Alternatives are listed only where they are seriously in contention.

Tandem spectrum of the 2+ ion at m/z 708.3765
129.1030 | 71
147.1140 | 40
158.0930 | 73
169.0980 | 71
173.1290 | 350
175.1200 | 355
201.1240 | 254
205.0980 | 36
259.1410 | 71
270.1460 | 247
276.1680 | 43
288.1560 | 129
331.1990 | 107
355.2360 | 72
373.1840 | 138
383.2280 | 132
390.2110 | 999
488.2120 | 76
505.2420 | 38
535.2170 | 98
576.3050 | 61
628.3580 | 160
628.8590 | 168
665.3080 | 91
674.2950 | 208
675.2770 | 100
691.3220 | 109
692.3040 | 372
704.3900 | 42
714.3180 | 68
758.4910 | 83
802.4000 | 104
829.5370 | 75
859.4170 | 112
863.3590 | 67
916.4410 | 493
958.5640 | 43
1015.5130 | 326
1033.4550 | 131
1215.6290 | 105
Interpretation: SISIVGGPEGTSPSK
Chance of being right: 0.99
Elemental formula: C60H102N16O23 | Mass error: +5.7 ppm | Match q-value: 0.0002 | Observed mass: 1414.738 Da
Interpreted peaks: 147.1140 (y1 +K), 331.1990 (y3 +PS), 576.3050 (y6 +GTS), 802.4000 (y8 +PE), 859.4170 (y9 +G), 916.4410 (y10 +G), 1015.5130 (y11 +V), 1215.6290 (y13 +SI), 201.1240 (b2 +SI), 288.1560 (b3 +S), 129.1030 (y1-H2O), 270.1460 (b3-H2O), 383.2280 (b4-H2O), 173.1290 (a2)

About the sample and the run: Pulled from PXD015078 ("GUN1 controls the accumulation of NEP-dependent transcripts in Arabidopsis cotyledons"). Taxonomy: Arabidopsis thaliana. Conditions of this sample: strain: Col-0; genotype: wild type; material: seedlings (cotyledons); treatment: none (no lincomycin); time: 6 days after sowing; extract: soluble protein fraction. Proteins were cut into peptides with trypsin. The peptides were measured on Q Exactive.